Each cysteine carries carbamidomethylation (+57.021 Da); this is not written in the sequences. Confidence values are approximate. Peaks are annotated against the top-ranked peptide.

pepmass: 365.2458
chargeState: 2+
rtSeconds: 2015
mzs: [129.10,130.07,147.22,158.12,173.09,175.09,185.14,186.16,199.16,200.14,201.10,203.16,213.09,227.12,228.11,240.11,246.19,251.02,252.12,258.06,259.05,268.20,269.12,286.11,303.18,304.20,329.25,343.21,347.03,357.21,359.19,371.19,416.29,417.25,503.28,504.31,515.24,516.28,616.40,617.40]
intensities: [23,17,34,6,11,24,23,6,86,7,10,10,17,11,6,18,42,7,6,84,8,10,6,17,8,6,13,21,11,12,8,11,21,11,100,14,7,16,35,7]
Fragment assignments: 147.22 y1 +K, 246.19 y2 +V, 359.19 y3 +L, 416.29 y4 +G, 503.28 y5 +S, 616.40 y6 +I, 227.12 b2 +II, 371.19 b4 +SG, 129.10 y1-H2O, 199.16 a2, 286.11 a3, 343.21 a4, 504.31 y5 isotope, 617.40 y6 isotope
Match: IISGLVK
Estimated confidence: firm
Mods: none | Precursor mass error: -3.5 ppm | Matched intensity: 55% | Cleavages seen: 6 of 6 | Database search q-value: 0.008 | Protein match: Flavin-containing monooxygenase 5 (FMO5, P49326) | Position in protein: 293-299 | Organism: Homo sapiens

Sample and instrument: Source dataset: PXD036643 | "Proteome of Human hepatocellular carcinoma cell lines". Taxonomy: Homo sapiens. Conditions of this sample: run type: fraction series; strain: HCCLM3; material: cultured cells; health: hepatocellular carcinoma; medium: DMEM with 10% fetal bovine serum; extract: whole-cell lysate tryptic peptides, high-pH reversed-phase fractionated; fraction: 6. Peptides were produced with trypsin as the protease. Data were collected with HCD fragmentation on Q Exactive HF. MS2 resolution: low (0.5 m/z tolerance).